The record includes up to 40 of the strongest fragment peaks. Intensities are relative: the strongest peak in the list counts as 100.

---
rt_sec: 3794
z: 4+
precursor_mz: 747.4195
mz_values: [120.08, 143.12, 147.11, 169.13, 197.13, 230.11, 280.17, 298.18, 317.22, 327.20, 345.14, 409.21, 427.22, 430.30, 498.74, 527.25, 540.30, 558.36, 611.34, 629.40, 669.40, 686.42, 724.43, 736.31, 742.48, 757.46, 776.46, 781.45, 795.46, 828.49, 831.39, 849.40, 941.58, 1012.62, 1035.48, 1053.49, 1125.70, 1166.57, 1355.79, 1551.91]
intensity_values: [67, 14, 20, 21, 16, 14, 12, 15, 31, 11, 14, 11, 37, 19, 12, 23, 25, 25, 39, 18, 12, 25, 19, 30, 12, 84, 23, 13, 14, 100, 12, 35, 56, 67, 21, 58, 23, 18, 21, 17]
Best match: TQDVEYIFGIVGIPVTEIAIAAQQLGIK
Match confidence: confident
Not ruled out: none
PTMs: none
Calculated mass: 2985.6427 Da
Explained intensity: 88%
From protein: 2-hydroxyacyl-CoA lyase 1 (HACL1, Q9UJ83)
What each peak is: 147.11 y1, 317.22 y3, 430.30 y4, 558.36 y5, 686.42 y6, 757.46 y7, 828.49 y8, 941.58 y9, 1012.62 y10, 1125.70 y11, 1355.79 y13, 1551.91 y15, 776.46 y15(2+), 230.11 b2, 345.14 b3, 736.31 b6, 849.40 b7, 1053.49 b9, 1166.57 b10, 669.40 y6-17, 831.39 b7-18, 1035.48 b9-18, 169.13 internal PV-28, 197.13 internal PV, 280.17 internal PVT-18, 298.18 internal PVT, 327.20 internal GIVG, 427.22 internal PVTE, 540.30 internal PVTEI, 611.34 internal PVTEIA, 120.08 imm. F

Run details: Organism(s): Homo sapiens. Digestion protease: trypsin. Fragmentation used: HCD.